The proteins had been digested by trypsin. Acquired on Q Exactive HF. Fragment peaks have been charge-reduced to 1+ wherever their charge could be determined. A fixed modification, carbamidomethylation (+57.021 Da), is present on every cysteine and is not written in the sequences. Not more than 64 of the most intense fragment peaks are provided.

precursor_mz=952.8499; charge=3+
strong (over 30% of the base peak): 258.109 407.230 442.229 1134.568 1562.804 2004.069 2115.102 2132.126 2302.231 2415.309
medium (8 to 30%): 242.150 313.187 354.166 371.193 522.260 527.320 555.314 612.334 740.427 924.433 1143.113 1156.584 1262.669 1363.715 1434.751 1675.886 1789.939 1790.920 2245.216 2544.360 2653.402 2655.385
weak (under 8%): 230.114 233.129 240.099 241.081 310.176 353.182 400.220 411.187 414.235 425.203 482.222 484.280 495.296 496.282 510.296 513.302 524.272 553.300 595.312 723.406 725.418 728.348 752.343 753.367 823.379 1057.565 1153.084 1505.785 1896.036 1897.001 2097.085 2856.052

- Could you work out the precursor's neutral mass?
  Computed: 2855.528 Da. Method: (m/z − 1.00728) × 3.

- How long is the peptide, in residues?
  It has 27 residues.

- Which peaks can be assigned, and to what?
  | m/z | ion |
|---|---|
| 310.176 | y2 |
| 407.230 | y3 |
| 522.260 | y4 |
| 752.343 | y6 |
| 823.379 | y7 |
| 924.433 | y8 |
| 1134.568 | y10 |
| 1262.669 | y11 |
| 1363.715 | y12 |
| 1434.751 | y13 |
| 1505.785 | y14 |
| 1562.804 | y15 |
| 1675.886 | y16 |
| 1789.939 | y17 |
| 2004.069 | y19 |
| 2132.126 | y20 |
| 2245.216 | y21 |
| 2302.231 | y22 |
| 2415.309 | y23 |
| 2544.360 | y24 |
| 313.187 | b3 |
| 442.229 | b4 |
| 555.314 | b5 |
| 612.334 | b6 |
| 725.418 | b7 |
| 2115.102 | y20-NH3 |
| 1057.565 | y20-H2O^2 |
| 1143.113 | y22-NH3^2 |
| 2655.385 | y25-NH3 |
| 425.203 | b4-NH3 |
| 595.312 | b6-NH3 |
| 414.235 | a4 |
| 527.320 | a5 |
| 230.114 | internal-QT |
| 240.099 | internal-QE-H2O |
| 242.150 | internal-LQ |
| 258.109 | internal-QE |
| 353.182 | internal-LQE-H2O |
| 371.193 | internal-LQE |
| 400.220 | internal-GIQT |
| 484.280 | internal-LQEL |

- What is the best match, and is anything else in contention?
  ALQELGIQTLNIGAATKPITATEDPYK (confidence 99%)

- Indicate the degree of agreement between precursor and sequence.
  Referenced to the computed m/z of 952.8500, the error is -0.1 ppm.

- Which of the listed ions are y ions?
  y2, y3, y4, y6, y7, y8, y10, y11, y12, y13, y14, y15, y16, y17, y19, y20, y21, y22, y23 and y24.

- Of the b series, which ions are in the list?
  b3, b4, b5, b6 and b7.